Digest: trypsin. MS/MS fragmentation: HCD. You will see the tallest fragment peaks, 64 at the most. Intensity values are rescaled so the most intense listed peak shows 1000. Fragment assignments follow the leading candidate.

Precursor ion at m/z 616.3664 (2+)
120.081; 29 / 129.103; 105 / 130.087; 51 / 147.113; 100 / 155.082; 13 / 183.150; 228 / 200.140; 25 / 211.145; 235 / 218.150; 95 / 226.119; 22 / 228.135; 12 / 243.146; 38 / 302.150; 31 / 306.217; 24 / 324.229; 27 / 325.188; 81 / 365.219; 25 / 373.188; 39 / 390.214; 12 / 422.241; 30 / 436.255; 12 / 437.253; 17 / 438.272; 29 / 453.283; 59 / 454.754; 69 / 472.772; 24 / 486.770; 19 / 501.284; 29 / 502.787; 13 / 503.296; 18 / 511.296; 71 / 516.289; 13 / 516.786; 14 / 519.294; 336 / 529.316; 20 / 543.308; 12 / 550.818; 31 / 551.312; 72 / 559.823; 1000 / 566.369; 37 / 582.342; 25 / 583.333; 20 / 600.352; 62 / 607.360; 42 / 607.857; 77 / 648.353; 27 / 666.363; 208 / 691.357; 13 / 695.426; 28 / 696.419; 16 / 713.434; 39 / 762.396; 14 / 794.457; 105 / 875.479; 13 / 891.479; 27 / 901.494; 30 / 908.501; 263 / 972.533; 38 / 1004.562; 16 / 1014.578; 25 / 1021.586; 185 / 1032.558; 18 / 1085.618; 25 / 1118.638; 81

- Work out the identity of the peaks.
  147.113 y1 | 218.150 y2 | 365.219 y3 | 422.241 y4 | 519.294 y5 | 666.363 y6 | 794.457 y7 | 908.501 y8 | 454.754 y8++ | 1021.586 y9 | 511.296 y9++ | 1118.638 y10 | 559.823 y10++ | 211.145 b2 | 324.229 b3 | 438.272 b4 | 566.369 b5 | 713.434 b6 | 1014.578 b9 | 1085.618 b10 | 543.308 b10++ | 129.103 y1-H2O | 130.087 y1-NH3 | 200.140 y2-H2O | 891.479 y8-NH3 | 1004.562 y9-NH3 | 502.787 y9-NH3++ | 551.312 y10-NH3++ | 306.217 b3-H2O | 695.426 b6-H2O | 183.150 a2 | 607.360 p-H2O++ | 607.857 p-NH3++ | 155.082 internal PG | 228.135 internal LN | 243.146 internal NK | 302.150 internal FPG | 325.188 internal PLN | 373.188 internal PGFA | 390.214 internal NKF | 453.283 internal PLNK | 503.296 internal LNKF | 600.352 internal PLNKF | 120.081 F immonium

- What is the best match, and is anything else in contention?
  IPLNKFPGFAK
Probability correct: 99%

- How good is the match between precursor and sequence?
  From the calculated m/z, 616.3635, an error of +4.7 ppm follows.